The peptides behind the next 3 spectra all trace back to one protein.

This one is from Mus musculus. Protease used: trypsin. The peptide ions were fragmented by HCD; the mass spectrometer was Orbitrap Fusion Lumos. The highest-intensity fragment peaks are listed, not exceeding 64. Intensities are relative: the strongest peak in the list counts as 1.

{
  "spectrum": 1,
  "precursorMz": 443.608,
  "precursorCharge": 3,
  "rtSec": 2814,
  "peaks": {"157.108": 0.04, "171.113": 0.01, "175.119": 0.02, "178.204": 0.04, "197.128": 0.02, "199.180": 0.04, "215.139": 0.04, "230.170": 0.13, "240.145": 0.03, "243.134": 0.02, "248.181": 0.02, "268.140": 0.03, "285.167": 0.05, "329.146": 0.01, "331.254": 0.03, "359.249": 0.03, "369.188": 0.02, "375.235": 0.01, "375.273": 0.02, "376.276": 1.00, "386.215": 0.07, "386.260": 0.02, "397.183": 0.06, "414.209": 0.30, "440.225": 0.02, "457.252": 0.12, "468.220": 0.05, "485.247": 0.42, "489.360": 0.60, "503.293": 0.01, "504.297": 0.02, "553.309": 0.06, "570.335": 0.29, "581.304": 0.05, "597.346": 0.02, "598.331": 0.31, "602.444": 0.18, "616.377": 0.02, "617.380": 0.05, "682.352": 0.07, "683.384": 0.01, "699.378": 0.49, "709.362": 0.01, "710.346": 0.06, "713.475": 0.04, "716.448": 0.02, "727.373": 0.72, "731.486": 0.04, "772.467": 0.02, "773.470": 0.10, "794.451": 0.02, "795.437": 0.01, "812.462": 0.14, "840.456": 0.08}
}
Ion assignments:
m/z 376.276: y1
m/z 489.360: y2
m/z 602.444: y3
m/z 731.486: y4
m/z 285.167: b2
m/z 414.209: b3
m/z 485.247: b4
m/z 598.331: b5
m/z 727.373: b6
m/z 840.456: b7
m/z 359.249: y1-NH3
m/z 713.475: y4-H2O
m/z 268.140: b2-NH3
m/z 397.183: b3-NH3
m/z 468.220: b4-NH3
m/z 581.304: b5-NH3
m/z 709.362: b6-H2O
m/z 710.346: b6-NH3
m/z 386.215: a3
m/z 457.252: a4
m/z 570.335: a5
m/z 699.378: a6
m/z 812.462: a7
m/z 215.139: int(LE-CO)
m/z 243.134: int(LE)
m/z 329.146: int(QEA)
m/z 230.170: tag ion
Proposed peptide: RQEALELIK[+229.1629], 99%

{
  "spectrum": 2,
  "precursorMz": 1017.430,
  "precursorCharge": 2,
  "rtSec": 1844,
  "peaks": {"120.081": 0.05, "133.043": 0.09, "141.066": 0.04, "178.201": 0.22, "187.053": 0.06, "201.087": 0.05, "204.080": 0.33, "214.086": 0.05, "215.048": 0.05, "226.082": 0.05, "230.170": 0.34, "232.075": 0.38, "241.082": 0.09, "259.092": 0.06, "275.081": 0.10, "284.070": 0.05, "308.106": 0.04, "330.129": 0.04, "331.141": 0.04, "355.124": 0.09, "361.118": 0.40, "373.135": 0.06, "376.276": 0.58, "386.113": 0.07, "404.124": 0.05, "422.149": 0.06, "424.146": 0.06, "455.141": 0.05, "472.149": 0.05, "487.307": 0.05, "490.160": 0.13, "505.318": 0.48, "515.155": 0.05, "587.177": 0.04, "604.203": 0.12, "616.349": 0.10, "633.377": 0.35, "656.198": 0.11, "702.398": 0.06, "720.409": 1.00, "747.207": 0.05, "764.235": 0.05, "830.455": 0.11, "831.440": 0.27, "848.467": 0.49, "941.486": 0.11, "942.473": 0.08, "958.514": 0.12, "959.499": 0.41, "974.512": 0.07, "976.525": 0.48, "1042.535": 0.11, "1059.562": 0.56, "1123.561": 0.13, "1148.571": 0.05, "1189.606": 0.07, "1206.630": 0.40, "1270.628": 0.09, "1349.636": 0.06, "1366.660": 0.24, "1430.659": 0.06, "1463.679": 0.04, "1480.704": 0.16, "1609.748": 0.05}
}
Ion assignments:
m/z 376.276: y1
m/z 505.318: y2
m/z 633.377: y3
m/z 720.409: y4
m/z 848.467: y5
m/z 976.525: y6
m/z 1123.561: y7
m/z 1270.628: y8
m/z 1430.659: y9
m/z 232.075: b2
m/z 361.118: b3
m/z 490.160: b4
m/z 604.203: b5
m/z 764.235: b6
m/z 487.307: y2-H2O
m/z 616.349: y3-NH3
m/z 702.398: y4-H2O
m/z 830.455: y5-H2O
m/z 831.440: y5-NH3
m/z 958.514: y6-H2O
m/z 959.499: y6-NH3
m/z 1059.562: y7-CH4SO
m/z 1206.630: y8-CH4SO
m/z 1366.660: y9-CH4SO
m/z 1480.704: y10-CH4SO
m/z 1609.748: y11-CH4SO
m/z 472.149: b4-H2O
m/z 587.177: b5-NH3
m/z 747.207: b6-NH3
m/z 133.043: a1
m/z 204.080: a2
m/z 201.087: int(AE)
m/z 241.082: int(EE-H2O)
m/z 259.092: int(EE)
m/z 275.081: int(NC[+57.0215])
m/z 308.106: int(C[+57.0215]F)
m/z 330.129: int(AEE)
m/z 355.124: int(EEN-H2O)
m/z 373.135: int(EEN)
m/z 386.113: int(ENC[+57.0215]-H2O)
m/z 404.124: int(ENC[+57.0215])
m/z 422.149: int(NC[+57.0215]F)
m/z 455.141: int(C[+57.0215]FM[+15.9949])
m/z 120.081: imm F
m/z 230.170: tag ion
Proposed peptide: C[+57.0215]AEENC[+57.0215]FM[+15.9949]QQSQEK[+229.1629], 99%

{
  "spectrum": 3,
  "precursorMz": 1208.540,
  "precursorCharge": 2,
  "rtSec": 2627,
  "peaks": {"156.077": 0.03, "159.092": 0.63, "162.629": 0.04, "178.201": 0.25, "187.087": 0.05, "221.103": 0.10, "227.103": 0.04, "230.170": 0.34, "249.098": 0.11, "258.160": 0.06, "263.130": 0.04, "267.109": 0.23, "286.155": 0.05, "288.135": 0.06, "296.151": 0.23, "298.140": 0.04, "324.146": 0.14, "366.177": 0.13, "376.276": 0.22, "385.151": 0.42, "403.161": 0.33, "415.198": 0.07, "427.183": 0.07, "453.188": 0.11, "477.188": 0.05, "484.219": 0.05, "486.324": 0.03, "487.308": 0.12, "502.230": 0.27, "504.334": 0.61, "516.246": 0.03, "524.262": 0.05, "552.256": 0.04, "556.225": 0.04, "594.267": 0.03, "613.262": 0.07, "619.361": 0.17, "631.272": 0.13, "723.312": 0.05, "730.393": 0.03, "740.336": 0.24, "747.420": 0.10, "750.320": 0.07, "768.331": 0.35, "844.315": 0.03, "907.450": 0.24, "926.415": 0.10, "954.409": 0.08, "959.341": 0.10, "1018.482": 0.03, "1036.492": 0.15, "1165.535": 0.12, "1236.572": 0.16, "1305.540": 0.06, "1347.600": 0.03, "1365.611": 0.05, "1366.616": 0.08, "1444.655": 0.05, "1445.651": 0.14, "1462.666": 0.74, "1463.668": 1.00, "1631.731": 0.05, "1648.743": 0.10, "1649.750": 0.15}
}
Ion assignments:
m/z 376.276: y1
m/z 504.334: y2
m/z 619.361: y3
m/z 747.420: y4
m/z 907.450: y5
m/z 1036.492: y6
m/z 1165.535: y7
m/z 1236.572: y8
m/z 1365.611: y9
m/z 1462.666: y10
m/z 1648.743: y11
m/z 403.161: b3
m/z 502.230: b4
m/z 631.272: b5
m/z 768.331: b6
m/z 954.409: b7
m/z 486.324: y2-H2O
m/z 487.308: y2-NH3
m/z 730.393: y4-NH3
m/z 1018.482: y6-H2O
m/z 1347.600: y9-H2O
m/z 1444.655: y10-H2O
m/z 1445.651: y10-NH3
m/z 1631.731: y11-NH3
m/z 385.151: b3-H2O
m/z 484.219: b4-H2O
m/z 613.262: b5-H2O
m/z 750.320: b6-H2O
m/z 740.336: a6
m/z 926.415: a7
m/z 227.103: int(PE)
m/z 249.098: int(EH-H2O)
m/z 258.160: int(WV-CO)
m/z 267.109: int(EH)
m/z 286.155: int(WV)
m/z 288.135: int(TW)
m/z 296.151: int(HW-CO)
m/z 298.140: int(PEA)
m/z 324.146: int(HW)
m/z 366.177: int(VEH)
m/z 415.198: int(WVE)
m/z 427.183: int(PEAE)
m/z 453.188: int(EHW)
m/z 516.246: int(TWVE)
m/z 552.256: int(WVEH)
m/z 556.225: int(PEAEE)
m/z 159.092: imm W
m/z 230.170: tag ion
m/z 1366.616: y9 M+1
m/z 1463.668: y10 M+1
m/z 1649.750: y11 M+1
Proposed peptide: DTWVEHWPEAEEC[+57.0215]QDQK[+229.1629], 99%

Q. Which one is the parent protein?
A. Complement C3 (C3, P01027).